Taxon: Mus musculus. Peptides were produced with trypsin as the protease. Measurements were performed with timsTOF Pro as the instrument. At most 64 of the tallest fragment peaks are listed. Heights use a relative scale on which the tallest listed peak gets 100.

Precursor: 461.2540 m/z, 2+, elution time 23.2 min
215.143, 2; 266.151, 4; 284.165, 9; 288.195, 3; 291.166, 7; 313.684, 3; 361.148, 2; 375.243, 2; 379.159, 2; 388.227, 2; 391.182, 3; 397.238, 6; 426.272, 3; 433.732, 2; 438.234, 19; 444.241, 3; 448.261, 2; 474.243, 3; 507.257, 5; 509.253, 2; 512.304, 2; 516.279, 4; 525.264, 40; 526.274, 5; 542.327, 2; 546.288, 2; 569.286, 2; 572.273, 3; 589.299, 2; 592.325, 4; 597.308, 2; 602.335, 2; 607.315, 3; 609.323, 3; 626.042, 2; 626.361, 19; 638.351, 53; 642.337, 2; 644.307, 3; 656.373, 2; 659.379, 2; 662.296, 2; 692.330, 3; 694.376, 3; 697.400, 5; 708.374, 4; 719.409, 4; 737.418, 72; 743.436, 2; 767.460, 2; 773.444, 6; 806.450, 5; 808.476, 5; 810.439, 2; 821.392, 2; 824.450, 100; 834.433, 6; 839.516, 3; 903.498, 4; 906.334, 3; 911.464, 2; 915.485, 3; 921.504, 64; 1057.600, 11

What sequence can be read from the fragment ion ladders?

Precursor (2+) at m/z 461.2540: neutral mass 920.493 Da.

The y-ion series, read from the C-terminus, with a start of 19.018 (water plus a proton):
y? 291.166: +272.148 = residues not identified by this step
y? 438.234: +147.068 = F
y? 525.264: +87.030 = S
y? 638.351: +113.087 = L/I
y? 737.418: +99.067 = V
y? 824.450: +87.032 = S
How far from the last y ion to MH+? 97.05 = P

These singly charged ions give only part of the sequence: PSVLSF<272.148>. L is written for L/I.

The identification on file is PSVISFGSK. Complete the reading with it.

272.148 Da is GSK, whose residues add up to 272.148.
Calculated mass 920.497 Da; observed 920.493 Da.

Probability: 0.99
Assignments: 266.151 b3-H2O; 291.166 y3; 379.159 internal SFGS; 438.234 y4; 507.257 y5-H2O; 525.264 y5; 638.351 y6; 719.409 y7-H2O; 737.418 y7; 824.450 y8; 921.504 p